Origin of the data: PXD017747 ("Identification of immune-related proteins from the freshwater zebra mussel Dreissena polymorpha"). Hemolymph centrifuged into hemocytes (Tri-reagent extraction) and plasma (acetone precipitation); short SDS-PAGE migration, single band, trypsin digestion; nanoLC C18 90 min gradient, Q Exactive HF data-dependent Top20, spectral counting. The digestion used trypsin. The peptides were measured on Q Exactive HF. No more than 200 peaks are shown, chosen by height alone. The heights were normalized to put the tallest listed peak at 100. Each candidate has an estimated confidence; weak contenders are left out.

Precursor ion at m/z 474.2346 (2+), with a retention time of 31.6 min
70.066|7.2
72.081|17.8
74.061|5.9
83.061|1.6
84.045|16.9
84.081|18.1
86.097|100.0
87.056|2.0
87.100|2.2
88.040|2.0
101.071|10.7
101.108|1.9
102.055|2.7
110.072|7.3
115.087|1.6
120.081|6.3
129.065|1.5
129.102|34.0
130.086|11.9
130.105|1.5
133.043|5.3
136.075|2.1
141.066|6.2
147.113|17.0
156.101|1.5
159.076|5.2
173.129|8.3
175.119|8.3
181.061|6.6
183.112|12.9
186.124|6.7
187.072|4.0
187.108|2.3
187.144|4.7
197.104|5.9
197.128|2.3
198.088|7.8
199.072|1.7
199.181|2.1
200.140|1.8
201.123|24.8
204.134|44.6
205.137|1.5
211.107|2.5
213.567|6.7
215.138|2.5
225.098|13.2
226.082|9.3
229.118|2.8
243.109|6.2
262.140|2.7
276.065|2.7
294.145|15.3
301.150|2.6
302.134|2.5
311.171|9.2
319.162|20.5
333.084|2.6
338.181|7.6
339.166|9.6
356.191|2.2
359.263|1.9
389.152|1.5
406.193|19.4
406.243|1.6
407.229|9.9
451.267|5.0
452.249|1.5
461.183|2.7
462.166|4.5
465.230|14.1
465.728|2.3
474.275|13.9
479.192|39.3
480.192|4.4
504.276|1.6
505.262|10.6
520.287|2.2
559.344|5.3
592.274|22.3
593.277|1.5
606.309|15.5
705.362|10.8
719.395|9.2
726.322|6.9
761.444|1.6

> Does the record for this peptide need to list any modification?
Yes. Modification(s): carbamidomethylation on C5 and deamidation on N6.

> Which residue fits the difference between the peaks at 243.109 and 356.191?
Spacing 113.082 -> leucine or isoleucine (L/I), residue mass 113.084.

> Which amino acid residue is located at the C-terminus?
It is lysine (K).

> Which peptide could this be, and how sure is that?
QNLLC[Carbamidomethyl]N[Deamidated]GK
ID confidence: 99%
Could also be: nothing close

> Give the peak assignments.
86.097,L/I immonium
204.134,y2
479.192,y4
129.102,y1-H2O
592.274,y5
319.162,y3
84.081,K-NH3 immonium
147.113,y1
84.045,Q-NH3 immonium
465.230,prec-H2O(2+)
225.098,b2-H2O
130.086,y1-NH3
705.362,y6
101.071,a1
339.166,b3-NH3
226.082,b2-NH3
338.181,b3-H2O
726.322,b6-H2O
186.124,y2-H2O
243.109,b2
133.043,C(cam) immonium
451.267,b4-H2O
462.166,y4-NH3
480.192,y4+i
461.183,y4-H2O
276.065,internal-C[Carbamidomethyl]N[Deamidated]
333.084,internal-C[Carbamidomethyl]N[Deamidated]G
301.150,y3-H2O
302.134,y3-NH3
465.728,prec-H2O(2+)+i
187.108,y2-NH3
87.100,L/I immonium+i
356.191,b3
87.056,N immonium
101.108,K immonium
593.277,y5+i
389.152,internal-LC[Carbamidomethyl]N[Deamidated]
130.105,y1-H2O+i
452.249,b4-NH3
205.137,y2+i

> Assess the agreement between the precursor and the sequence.
Error +0.5 ppm vs. calculated m/z 474.2344.